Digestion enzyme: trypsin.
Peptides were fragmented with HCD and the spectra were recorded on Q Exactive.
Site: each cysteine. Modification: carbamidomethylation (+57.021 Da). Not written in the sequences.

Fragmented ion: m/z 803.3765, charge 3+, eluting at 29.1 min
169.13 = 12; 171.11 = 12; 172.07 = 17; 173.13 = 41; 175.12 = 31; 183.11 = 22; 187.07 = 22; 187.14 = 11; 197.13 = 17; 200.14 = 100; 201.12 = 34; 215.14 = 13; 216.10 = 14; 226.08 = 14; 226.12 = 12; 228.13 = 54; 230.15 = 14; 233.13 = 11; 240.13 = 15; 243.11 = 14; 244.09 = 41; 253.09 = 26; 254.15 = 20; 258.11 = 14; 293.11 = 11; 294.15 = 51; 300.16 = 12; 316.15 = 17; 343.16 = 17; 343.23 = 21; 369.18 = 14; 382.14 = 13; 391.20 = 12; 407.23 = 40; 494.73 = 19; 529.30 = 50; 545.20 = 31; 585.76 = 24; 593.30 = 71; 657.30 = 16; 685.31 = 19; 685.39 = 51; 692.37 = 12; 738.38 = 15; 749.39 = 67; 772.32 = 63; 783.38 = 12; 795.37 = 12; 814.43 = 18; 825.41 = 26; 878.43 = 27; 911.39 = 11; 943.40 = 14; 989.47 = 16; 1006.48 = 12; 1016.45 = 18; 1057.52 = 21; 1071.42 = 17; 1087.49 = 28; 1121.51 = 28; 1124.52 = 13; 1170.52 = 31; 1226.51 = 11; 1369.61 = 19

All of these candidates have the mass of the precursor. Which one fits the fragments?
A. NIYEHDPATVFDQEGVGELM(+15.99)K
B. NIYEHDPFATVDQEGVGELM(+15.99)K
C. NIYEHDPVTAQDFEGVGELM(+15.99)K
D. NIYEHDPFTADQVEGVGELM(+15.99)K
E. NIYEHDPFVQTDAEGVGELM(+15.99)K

B, which is NIYEHDPFATVDQEGVGELM(+15.99)K. How many b and y ions match? 12 for A, 14 for B, 10 for C, 11 for D and 11 for E.

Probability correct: 99%
Ion assignments:
- internal-TV-CO, 173.13
- internal-TV-H2O, 183.11
- internal-EG, 187.07
- a(2), 200.14
- internal-TV, 201.12
- internal-DQ-CO, 216.10
- b(2), 228.13
- y(2)-CH4SO, 230.15
- internal-DQ, 244.09
- internal-HD, 253.09
- internal-QE, 258.11
- internal-YE, 293.11
- y(2), 294.15
- internal-GEL, 300.16
- internal-TVD, 316.15
- internal-VDQ, 343.16
- y(3)-CH4SO, 343.23
- internal-EHD, 382.14
- b(3), 391.20
- y(3), 407.23
- y(5)-CH4SO, 529.30
- internal-YEHD, 545.20
- b(10)-H2O²⁺, 585.76
- y(5), 593.30
- b(5), 657.30
- y(7)-CH4SO, 685.39
- y(6), 692.37
- y(7), 749.39
- b(6), 772.32
- y(8)-CH4SO, 814.43
- y(8), 878.43
- y(9)-NH3, 989.47
- y(9), 1006.48
- b(8), 1016.45
- y(10)-CH4SO, 1057.52
- b(9), 1087.49
- y(10), 1121.51
- b(10)-H2O, 1170.52